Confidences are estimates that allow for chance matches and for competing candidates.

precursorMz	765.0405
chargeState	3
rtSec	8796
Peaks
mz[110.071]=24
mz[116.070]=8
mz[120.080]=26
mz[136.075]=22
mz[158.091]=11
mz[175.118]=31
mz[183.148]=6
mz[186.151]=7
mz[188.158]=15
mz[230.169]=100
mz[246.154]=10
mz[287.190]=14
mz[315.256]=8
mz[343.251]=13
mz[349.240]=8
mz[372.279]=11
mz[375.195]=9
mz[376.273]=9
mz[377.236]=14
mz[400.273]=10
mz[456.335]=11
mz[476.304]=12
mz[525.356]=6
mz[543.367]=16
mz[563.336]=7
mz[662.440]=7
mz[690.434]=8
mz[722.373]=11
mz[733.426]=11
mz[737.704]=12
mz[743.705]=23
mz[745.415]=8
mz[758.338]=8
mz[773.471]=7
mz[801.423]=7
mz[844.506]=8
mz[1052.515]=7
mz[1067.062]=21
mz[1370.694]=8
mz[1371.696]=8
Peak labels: imm H (110.071); imm F (120.080); y1-17 (158.091); y1 (175.118); tag ion (230.169); y2 (246.154); a1 (315.256); b1 (343.251); y3 (375.195); b2 (456.335); b3-18 (525.356); b3 (543.367); a4 (662.440); b4 (690.434); precursor-64(3+) (743.705); y7-64 (758.338); b5-64 (773.471); b6-64 (844.506)
Best hit: [TMT6plex]-LLSFM[Oxidation]APIDHTAM[Oxidation]NDEAR - 90%
Formula: C95[13C]4H158N25[15N]O32S2
Calculated mass: 2292.1081 Da
Precursor mass error: -3.7 ppm
Explained intensity: 58%
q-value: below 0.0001
Protein: Protein AATF (Aatf, Q9QYW0)
Position in protein: 486-503
Organism: Rattus norvegicus
Neutral mass: 2292.100 Da

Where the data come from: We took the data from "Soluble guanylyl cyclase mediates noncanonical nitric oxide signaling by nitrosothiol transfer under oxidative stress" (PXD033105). Organisms in this study: Mus musculus and Rattus norvegicus. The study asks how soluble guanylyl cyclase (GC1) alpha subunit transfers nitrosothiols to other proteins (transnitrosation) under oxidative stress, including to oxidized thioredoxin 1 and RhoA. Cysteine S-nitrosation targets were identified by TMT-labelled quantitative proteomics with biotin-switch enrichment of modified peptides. The protein sample was treated with trypsin for digestion. MS instrument: Q Exactive HF.